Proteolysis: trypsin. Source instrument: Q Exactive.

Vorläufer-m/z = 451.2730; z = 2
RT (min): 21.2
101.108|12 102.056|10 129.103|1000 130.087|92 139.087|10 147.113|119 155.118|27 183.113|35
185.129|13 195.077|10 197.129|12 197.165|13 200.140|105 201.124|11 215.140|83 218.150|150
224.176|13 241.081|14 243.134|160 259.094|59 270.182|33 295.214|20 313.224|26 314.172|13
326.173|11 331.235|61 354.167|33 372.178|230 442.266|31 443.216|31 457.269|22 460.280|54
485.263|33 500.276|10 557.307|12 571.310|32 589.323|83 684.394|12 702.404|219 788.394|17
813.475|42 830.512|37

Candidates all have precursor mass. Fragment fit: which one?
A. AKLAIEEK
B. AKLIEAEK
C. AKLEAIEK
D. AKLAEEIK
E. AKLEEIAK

AKLEEIAK (E). Matched b and y fragment ions: 6 for A, 6 for B, 8 for C, 6 for D and 11 for E.

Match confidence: high
Interpreted peaks:
m/z 101.108: K immonium
m/z 102.056: E immonium
m/z 129.103: y1-H2O
m/z 130.087: y1-NH3
m/z 147.113: y1
m/z 183.113: b2-NH3
m/z 200.140: b2
m/z 201.124: y2-NH3
m/z 218.150: y2
m/z 295.214: b3-H2O
m/z 313.224: b3
m/z 314.172: internal EIA
m/z 331.235: y3
m/z 354.167: internal LEE-H2O
m/z 372.178: internal LEE
m/z 442.266: b4
m/z 443.216: internal EEIA
m/z 460.280: y4
m/z 485.263: internal LEEI
m/z 500.276: internal KLEE
m/z 571.310: b5
m/z 589.323: y5
m/z 684.394: b6
m/z 702.404: y6
m/z 813.475: y7-NH3